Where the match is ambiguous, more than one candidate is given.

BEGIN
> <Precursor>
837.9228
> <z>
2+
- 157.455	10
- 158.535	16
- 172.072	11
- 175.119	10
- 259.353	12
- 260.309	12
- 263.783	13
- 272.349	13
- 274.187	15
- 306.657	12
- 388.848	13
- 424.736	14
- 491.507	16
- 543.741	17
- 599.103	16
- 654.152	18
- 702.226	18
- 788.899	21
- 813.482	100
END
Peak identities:
172.07	b2
175.12	y1
274.19	y2
813.48	y7
Candidates: {"NGIM(+15.99)DSDIPTLLDVR": "probable"}
Modifications: oxidation on M4
Molecular formula: C70H119N19O26S
Mass error: +1.0 ppm
Backbone bonds with an ion: 4 of 14
Observed mass: 1673.831 Da
Order not fixed by the main ion series: N1-G2, I3-I8, P9-D13

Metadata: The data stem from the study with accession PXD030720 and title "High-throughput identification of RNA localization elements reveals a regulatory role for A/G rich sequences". The sample originates from Mus musculus. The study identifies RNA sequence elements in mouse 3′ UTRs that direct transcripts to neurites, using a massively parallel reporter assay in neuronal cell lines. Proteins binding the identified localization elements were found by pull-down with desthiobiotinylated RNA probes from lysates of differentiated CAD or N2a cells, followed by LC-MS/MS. Experimental condition: material: RNA pull-down eluate from differentiated neuronal cell lysate; extract: desthiobiotinylated RNA affinity purification. Proteolytic enzyme: trypsin. The spectra were recorded on Q Exactive HF. The software merged each recognised isotope cluster into one peak at charge 1.